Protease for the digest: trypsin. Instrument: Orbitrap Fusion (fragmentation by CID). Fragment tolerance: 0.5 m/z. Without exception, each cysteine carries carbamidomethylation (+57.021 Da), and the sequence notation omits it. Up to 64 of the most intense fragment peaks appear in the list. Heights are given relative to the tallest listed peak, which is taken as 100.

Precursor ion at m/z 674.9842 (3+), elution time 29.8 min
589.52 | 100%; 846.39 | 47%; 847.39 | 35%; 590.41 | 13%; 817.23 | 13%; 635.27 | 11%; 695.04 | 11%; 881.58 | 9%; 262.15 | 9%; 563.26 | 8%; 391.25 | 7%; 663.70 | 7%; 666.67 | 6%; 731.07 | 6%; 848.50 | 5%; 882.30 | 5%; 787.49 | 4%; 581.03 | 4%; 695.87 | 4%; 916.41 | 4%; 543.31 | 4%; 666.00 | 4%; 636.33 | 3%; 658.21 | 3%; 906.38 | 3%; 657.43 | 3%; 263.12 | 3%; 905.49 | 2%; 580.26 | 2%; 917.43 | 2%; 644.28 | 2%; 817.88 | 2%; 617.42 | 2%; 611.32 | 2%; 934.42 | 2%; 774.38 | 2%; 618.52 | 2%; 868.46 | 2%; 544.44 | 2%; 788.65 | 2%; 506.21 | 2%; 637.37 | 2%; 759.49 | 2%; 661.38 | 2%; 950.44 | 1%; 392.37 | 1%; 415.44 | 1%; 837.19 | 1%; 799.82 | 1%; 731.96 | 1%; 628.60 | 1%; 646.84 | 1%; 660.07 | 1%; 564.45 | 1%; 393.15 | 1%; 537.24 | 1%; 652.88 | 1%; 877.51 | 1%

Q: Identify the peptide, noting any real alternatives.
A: GRGYEPADARLSDEDESR (99%)

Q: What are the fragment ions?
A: 262.15 is y2+, 391.25 is y3+, 392.37 is y3+ 13C, 563.26 is b5+, 564.45 is b5+ 13C, 580.26 is y10-H2O++, 589.52 is y10++, 635.27 is y5+, 636.33 is y5+ 13C, 695.04 is b13++, 731.07 is y13++, 817.23 is b15++, 846.39 is b8+, 881.58 is b16++, 905.49 is y16++, 917.43 is b9+

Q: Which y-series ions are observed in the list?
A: y2, y3, y5, y10, y13 and y16.

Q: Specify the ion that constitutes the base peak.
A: m/z 589.52 is identified as y10++, representing the last 10 residues (ARLSDEDESR), charge 2+.

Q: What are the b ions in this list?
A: b5, b8, b9, b13, b15 and b16.

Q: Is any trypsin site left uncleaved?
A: Total missed: 2 (after R2 and R10).